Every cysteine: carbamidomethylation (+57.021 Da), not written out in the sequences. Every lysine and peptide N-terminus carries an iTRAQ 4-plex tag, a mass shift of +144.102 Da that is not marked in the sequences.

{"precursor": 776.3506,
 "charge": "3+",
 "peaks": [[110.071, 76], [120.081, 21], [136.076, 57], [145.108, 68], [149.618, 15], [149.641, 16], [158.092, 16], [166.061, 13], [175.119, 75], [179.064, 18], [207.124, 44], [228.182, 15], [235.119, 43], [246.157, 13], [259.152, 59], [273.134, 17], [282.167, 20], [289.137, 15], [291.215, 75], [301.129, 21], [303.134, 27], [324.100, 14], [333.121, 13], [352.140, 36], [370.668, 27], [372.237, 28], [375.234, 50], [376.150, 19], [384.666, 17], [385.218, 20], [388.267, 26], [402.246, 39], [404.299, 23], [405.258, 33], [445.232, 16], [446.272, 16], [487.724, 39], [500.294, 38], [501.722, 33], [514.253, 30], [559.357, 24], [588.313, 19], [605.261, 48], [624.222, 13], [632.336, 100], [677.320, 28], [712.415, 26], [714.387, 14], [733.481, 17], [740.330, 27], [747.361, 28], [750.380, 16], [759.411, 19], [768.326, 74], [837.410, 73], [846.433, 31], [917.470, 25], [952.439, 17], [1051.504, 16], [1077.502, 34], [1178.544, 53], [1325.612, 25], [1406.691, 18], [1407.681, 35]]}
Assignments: y1 +R at 175.119; y3 +NI at 402.246; y5 +TE at 632.336; y6 +D at 747.361; y7 +V at 846.433; y8 +A at 917.470; y9 +C at 1077.502; y10 +T at 1178.544; y11 +F at 1325.612; b1 +H at 282.167; b2 +Y at 445.232; b3 +C at 605.261; b3^2 at 303.134; b4 +Y at 768.326; b4^2 at 384.666; b6^2 +PH at 501.722; y1-NH3 at 158.092; y3-NH3 at 385.218; a4 at 740.330; internal-PH-CO at 207.124; internal-PH at 235.119; internal-YC at 324.100; internal-TCA at 333.121; immonium H at 110.071; immonium F at 120.081; immonium Y at 136.076; intact tag at 145.108
Candidate peptides: {"HYCYPHFTCAVDTENIR": "almost certain, 99%"}
Mods: only the fixed ones; Chemical formula: C99[13C]3H147N28[15N]O30S2; Monoisotopic mass: 2326.0381 Da; Precursor error: -3.5 ppm; Matched intensity: 52%; Neutral mass: 2326.030 Da; Stretches of unproven order: P5-H6, T13-E14, N15-I16

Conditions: The sample was sourced from Mus musculus. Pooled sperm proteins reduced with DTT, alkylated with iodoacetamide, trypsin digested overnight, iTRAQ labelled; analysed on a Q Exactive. Experimental condition: material: sperm; itraq mix: Cmtm4 knockout and wild type. Proteolysis: trypsin. For these measurements the instrument was Q Exactive.